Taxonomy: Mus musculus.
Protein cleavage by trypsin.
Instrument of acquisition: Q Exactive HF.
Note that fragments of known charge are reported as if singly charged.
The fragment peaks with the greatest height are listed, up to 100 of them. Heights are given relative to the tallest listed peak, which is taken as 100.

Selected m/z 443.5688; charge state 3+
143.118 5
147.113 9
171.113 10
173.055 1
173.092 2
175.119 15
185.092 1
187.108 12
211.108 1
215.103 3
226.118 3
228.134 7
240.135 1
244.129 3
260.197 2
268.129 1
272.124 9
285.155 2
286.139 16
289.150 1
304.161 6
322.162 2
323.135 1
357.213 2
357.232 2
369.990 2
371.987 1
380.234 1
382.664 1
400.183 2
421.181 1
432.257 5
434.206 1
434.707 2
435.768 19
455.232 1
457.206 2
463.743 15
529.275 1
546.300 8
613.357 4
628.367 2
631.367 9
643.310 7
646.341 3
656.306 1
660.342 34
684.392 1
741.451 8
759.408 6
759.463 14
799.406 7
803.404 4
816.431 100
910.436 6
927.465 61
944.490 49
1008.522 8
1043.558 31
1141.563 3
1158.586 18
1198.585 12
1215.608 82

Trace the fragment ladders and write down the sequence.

Precursor (3+) at m/z 443.5688: neutral mass 1327.685 Da.

We read the y series from the C-terminus, starting from water plus a proton (19.018):
y1 175.119: +156.101 = R
y2 304.161: +129.042 = E
y3 432.257: +128.096 = K
y4 546.300: +114.043 = N
y5 660.342: +114.042 = N
y6 759.408: +99.066 = V
y7 816.431: +57.023 = G
y8 944.490: +128.059 = Q
y9 1043.558: +99.068 = V
y10 1158.586: +115.028 = D
y11 1215.608: +57.022 = G
End of the y ladder to MH+: 113.08 = L/I

Beginning at a proton (1.007), read the b ions from the N-terminus:
b2 171.113: +170.106 = a gap, perhaps A + V, or G + L/I
b3 286.139: +115.026 = D

Sequence matched: LGDVQGVNNKER (theoretical mass 1327.684 Da). These steps cannot tell L from I.

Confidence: 0.99
Peak assignments:
- 175.119: y1
- 304.161: y2
- 432.257: y3
- 546.300: y4
- 660.342: y5
- 759.408: y6
- 816.431: y7
- 944.490: y8
- 1043.558: y9
- 1158.586: y10
- 1215.608: y11
- 171.113: b2
- 286.139: b3
- 529.275: y4-NH3
- 643.310: y5-NH3
- 322.162: y5-NH3++
- 799.406: y7-NH3
- 927.465: y8-NH3
- 463.743: y8-H2O++
- 1141.563: y10-NH3
- 1198.585: y11-NH3
- 268.129: b3-H2O
- 143.118: a2
- 173.055: GD internal
- 187.108: DV-CO internal
- 215.103: DV internal
- 228.134: VQ internal
- 272.124: GDV internal
- 285.155: VQG internal
- 400.183: GDVQ internal